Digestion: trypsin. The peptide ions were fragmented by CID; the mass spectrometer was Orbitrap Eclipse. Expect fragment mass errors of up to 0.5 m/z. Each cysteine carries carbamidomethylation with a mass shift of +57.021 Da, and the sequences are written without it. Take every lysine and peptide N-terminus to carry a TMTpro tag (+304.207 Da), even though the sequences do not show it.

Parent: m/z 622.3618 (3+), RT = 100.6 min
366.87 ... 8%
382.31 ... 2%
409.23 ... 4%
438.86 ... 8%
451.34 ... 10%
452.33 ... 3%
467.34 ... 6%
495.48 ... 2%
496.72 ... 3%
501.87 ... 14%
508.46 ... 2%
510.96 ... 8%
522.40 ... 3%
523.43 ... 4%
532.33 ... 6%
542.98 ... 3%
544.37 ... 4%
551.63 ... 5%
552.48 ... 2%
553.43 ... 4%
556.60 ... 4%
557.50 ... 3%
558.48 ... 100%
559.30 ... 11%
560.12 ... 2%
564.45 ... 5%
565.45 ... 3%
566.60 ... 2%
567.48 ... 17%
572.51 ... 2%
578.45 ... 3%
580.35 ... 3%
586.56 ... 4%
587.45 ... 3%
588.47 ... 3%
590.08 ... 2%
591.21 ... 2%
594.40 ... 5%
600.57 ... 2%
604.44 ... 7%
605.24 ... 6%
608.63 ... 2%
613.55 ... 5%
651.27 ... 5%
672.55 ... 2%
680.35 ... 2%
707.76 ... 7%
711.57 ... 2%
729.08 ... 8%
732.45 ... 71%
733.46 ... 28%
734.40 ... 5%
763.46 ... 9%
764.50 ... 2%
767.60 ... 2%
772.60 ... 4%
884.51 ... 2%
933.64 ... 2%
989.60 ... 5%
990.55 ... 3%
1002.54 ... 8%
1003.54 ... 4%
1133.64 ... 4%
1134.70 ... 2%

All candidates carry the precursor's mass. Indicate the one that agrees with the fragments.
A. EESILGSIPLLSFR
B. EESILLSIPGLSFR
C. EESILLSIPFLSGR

Candidate A, EESILGSIPLLSFR. b and y ion matches: 11 for A, 8 for B and 6 for C.

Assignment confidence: 99%
Peak identities: [(558.48, "b8-H2O++"), (732.45, "y6"), (733.46, "y6 isotope"), (567.48, "b8++"), (501.87, "b7-H2O++"), (763.46, "b4"), (366.87, "y6++"), (510.96, "b7++"), (729.08, "b11++"), (989.60, "y9"), (1133.64, "b8"), (409.23, "y3"), (522.40, "y4"), (990.55, "y9 isotope"), (933.64, "b6"), (764.50, "b4 isotope"), (1134.70, "b8 isotope")]